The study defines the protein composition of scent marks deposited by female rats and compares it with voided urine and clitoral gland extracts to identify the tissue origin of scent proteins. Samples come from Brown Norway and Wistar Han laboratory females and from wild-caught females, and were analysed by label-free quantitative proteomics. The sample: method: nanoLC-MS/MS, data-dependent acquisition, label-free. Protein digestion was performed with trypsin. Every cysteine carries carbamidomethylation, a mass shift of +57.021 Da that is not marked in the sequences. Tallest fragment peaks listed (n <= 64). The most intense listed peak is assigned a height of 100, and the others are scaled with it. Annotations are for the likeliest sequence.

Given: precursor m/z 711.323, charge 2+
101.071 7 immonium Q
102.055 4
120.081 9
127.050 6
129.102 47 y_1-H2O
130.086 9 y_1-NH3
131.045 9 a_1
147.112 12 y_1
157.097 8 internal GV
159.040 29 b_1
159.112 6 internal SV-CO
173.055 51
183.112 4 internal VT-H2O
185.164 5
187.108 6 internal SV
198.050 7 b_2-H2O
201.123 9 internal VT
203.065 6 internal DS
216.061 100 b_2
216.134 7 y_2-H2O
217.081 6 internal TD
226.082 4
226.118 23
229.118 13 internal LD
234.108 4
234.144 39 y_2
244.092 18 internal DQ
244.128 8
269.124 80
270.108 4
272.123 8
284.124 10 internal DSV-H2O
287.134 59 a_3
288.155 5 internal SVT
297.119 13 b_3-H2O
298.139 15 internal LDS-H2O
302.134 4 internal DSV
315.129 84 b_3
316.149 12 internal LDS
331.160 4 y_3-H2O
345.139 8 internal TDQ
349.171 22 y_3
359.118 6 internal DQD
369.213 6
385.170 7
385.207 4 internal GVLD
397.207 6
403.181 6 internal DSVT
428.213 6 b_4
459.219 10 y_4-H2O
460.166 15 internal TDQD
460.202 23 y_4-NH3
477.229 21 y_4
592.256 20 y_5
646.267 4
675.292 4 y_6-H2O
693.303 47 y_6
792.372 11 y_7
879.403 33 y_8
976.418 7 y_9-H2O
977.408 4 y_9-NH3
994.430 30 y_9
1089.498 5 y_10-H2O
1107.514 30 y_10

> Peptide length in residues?
The peptide is 13 residues long.

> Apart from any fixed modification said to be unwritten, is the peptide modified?
Yes. What should be reported: carbamylation on the N-terminus.

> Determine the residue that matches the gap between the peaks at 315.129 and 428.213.
With a residue mass of 113.084, leucine or isoleucine (L/I) matches the gap of 113.084.

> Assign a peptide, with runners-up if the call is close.
1. [+43.0058]-DGVLDSVTDQDSK, high